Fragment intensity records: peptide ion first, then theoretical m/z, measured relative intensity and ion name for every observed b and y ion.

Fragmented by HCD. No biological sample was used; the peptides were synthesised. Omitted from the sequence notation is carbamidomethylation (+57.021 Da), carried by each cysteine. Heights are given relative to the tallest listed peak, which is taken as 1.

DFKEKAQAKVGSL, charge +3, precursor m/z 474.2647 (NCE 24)
> [132.102, 0.065] y(1)
> [219.134, 0.043] y(2)
> [263.103, 0.109] b(2)
> [351.711, 0.022] y(7)++
> [360.190, 0.043] b(6)++
> [387.229, 0.130] y(8)++
> [424.219, 0.022] b(7)++
> [451.277, 0.043] y(9)++
> [503.319, 0.043] y(5)
> [515.798, 0.348] y(10)++
> [523.785, 0.022] b(9)++
> [573.319, 0.043] b(10)++
> [574.356, 0.109] y(6)
> [579.846, 1.000] y(11)++
> [601.830, 0.043] b(11)++
> [645.346, 0.087] b(12)++
> [648.335, 0.043] b(5)
> [653.380, 0.043] y(12)++
> [702.414, 0.043] y(7)
> [773.452, 0.043] y(8)

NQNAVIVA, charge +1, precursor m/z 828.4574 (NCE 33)
> [189.123, 0.020] y(2)
> [243.109, 0.560] b(2)
> [357.152, 0.370] b(3)
> [428.189, 1.000] b(4)
> [527.257, 0.330] b(5)
> [640.341, 0.110] b(6)
> [739.410, 0.020] b(7)

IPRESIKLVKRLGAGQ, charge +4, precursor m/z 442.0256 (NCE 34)
> [147.076, 0.241] y(1)
> [204.098, 0.074] y(2)
> [292.164, 0.019] b(5)++
> [367.245, 0.037] b(3)
> [412.753, 0.444] b(7)++
> [414.756, 0.019] y(8)++
> [440.954, 0.037] b(11)+++
> [469.295, 0.370] b(8)++
> [471.298, 0.037] y(9)++
> [496.288, 0.056] b(4)
> [497.656, 0.074] b(13)+++
> [518.829, 0.074] b(9)++
> [521.335, 0.167] b(14)+++
> [535.346, 0.056] y(10)++
> [540.342, 1.000] b(15)+++
> [551.337, 0.593] y(15)+++
> [583.320, 0.556] b(5)
> [601.342, 0.093] y(6)
> [660.927, 0.037] b(11)++
> [696.404, 0.463] b(6)
> [729.437, 0.111] y(7)
> [745.980, 0.037] b(13)++
> [810.009, 0.074] b(15)++
> [824.499, 0.370] b(7)
> [828.505, 0.093] y(8)
> [937.583, 0.019] b(8)
> [941.589, 0.056] y(9)